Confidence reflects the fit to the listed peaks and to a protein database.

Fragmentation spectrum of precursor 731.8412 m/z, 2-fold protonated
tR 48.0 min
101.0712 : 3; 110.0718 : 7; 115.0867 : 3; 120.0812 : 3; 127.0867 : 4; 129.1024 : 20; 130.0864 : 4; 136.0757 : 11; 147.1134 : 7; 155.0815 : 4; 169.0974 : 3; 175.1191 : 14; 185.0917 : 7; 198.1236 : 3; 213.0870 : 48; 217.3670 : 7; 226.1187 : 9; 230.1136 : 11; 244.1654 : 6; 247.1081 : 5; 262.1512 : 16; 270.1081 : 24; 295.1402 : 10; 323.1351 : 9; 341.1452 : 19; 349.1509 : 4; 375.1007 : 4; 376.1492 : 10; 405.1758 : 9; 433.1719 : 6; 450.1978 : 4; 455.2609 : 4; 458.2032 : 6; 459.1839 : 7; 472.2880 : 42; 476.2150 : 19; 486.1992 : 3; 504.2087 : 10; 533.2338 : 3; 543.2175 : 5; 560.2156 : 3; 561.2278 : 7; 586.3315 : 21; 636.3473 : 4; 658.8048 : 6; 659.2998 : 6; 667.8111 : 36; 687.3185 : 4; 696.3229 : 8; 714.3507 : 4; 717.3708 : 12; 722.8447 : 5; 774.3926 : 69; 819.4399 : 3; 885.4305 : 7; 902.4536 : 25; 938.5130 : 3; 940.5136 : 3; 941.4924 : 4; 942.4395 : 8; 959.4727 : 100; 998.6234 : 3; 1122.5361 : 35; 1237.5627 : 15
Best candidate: AGPDYGQGMNPISR
Reliability: 99%
Precursor mass error: +0.5 ppm; Intensity explained: 81%; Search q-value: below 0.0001; Measured neutral mass: 1461.668 Da; Order taken from the database: P11-I12
Peak identities: 175.12 is y1+, 262.15 is y2+, 472.29 is y4+, 586.33 is y5+, 717.37 is y6+, 774.39 is y7+, 902.45 is y8+, 959.47 is y9+, 1122.54 is y10+, 1237.56 is y11+, 667.81 is y12++, 696.32 is y13++, 226.12 is b3+, 341.15 is b4+, 504.21 is b5+, 561.23 is b6+, 455.26 is y4-NH3+, 885.43 is y8-NH3+, 942.44 is y9-NH3+, 658.80 is y12-H2O++, 659.30 is y12-NH3++, 687.32 is y13-H2O++, 323.14 is b4-H2O+, 486.20 is b5-H2O+, 543.22 is b6-H2O+, 101.07 is a2+, 198.12 is a3+, 476.22 is a5+, 533.23 is a6+, 127.09 is internal-GP-CO, 155.08 is internal-GP, 185.09 is internal-PD-CO, 213.09 is internal-PD, 270.11 is internal-GPD, 349.15 is internal-YGQ, 376.15 is internal-PDY, 433.17 is internal-GPDY, 136.08 is imm(Y)

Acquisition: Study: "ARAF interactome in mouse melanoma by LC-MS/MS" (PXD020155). The sample originates from Mus musculus. Sample conditions: strain: NRAS-mutated mouse melanoma cells; material: cultured melanoma cells; medium: HAM F-12 with 10% fetal bovine serum; extract: anti-ARAF immunoprecipitation, on-bead tryptic digest. The protease used was trypsin. MS2 spectra: HCD, acquired on Q Exactive HF-X.